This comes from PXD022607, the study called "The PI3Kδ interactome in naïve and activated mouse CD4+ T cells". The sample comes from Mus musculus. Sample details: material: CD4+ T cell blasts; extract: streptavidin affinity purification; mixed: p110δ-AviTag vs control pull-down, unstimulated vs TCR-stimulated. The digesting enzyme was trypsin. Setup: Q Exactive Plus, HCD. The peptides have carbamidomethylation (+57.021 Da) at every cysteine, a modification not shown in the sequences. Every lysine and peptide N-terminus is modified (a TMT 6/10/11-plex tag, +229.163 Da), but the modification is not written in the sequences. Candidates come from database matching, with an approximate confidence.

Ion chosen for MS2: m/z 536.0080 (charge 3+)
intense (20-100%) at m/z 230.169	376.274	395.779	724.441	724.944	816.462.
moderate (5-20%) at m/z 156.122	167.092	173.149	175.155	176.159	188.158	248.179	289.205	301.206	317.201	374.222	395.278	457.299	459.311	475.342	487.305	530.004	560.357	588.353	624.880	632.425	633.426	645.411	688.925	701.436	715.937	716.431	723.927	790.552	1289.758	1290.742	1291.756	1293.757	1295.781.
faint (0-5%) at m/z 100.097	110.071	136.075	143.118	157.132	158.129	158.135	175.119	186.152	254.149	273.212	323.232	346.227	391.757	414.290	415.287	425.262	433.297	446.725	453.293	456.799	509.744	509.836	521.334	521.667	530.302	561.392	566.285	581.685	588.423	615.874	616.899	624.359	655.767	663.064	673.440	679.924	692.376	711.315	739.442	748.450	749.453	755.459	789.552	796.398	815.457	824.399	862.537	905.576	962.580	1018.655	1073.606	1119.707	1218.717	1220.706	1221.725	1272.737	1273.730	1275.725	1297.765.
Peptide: SGITLDGKK - 98%
Modified residues: only the fixed ones
Elemental formula: C63[13C]12H131N14[15N]3O20
Precursor error: -3.0 ppm
Matched intensity: 47%
Bond coverage: 7 of 8
Source protein: Monofunctional C1-tetrahydrofolate synthase, mitochondrial (Mthfd1l, Q3V3R1)
Residues: 213-221
Organism: Mus musculus
Neutral mass: 1605.002 Da
Identified fragments:
cleaved tag	230.169
a1	289.205
b1	317.201
a2	346.227
b2	374.222
y1	376.274
y3++	395.779
y4++	453.293
a3	459.311
b3	487.305
y5++	509.836
prec-H2O+++	530.004
y6++	560.357
b4	588.353
b8++	615.874
y7++	616.899
y8++	645.411
a5	673.440
b5	701.436
y3	790.552
b6	816.462
y4	905.576
y5	1018.655
y6	1119.707